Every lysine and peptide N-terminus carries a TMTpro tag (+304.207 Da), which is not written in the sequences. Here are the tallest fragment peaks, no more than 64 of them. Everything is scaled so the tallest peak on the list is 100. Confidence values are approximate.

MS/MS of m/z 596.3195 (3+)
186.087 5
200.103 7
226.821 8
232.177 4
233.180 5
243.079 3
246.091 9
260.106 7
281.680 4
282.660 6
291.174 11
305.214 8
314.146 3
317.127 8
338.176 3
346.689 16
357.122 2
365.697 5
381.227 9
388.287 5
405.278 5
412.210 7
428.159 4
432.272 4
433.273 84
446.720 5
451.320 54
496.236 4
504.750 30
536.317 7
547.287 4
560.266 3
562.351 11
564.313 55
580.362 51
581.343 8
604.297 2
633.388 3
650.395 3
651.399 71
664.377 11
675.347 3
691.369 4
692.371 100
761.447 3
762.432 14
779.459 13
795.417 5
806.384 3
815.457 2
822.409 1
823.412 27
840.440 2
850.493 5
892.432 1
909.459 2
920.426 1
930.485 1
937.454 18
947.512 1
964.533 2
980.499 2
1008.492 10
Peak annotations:
451.320	y1 +K
580.362	y2 +E
651.399	y3 +A
779.459	y4 +Q
850.493	y5 +A
964.533	y6 +N
433.273	b1 +Q
564.313	b2 +M
692.371	b3 +Q
823.412	b4 +M
937.454	b5 +N
1008.492	b6 +A
562.351	y2-H2O
281.680	y2-H2O++
633.388	y3-H2O
761.447	y4-H2O
762.432	y4-NH3
381.227	y4-H2O++
947.512	y6-NH3
547.287	b2-NH3
675.347	b3-NH3
806.384	b4-NH3
920.426	b5-NH3
405.278	a1
536.317	a2
664.377	a3
795.417	a4
909.459	a5
980.499	a6
186.087	int(NA)
200.103	int(AQ)
246.091	int(MN)
260.106	int(MQ)
314.146	int(NAQ)
317.127	int(MNA)
305.214	intact tag
Putative peptide: QMQMNAQAEK, confident
Molecular formula: C62[13C]14H129N17[15N]4O23S2
Calculated monoisotopic mass: 1785.9363 Da
Mass error: +0.2 ppm
Intensity explained: 81%
Measured neutral mass: 1785.937 Da

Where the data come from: The peptides result from digestion with trypsin. Mass spectrometer used: Orbitrap Fusion Lumos.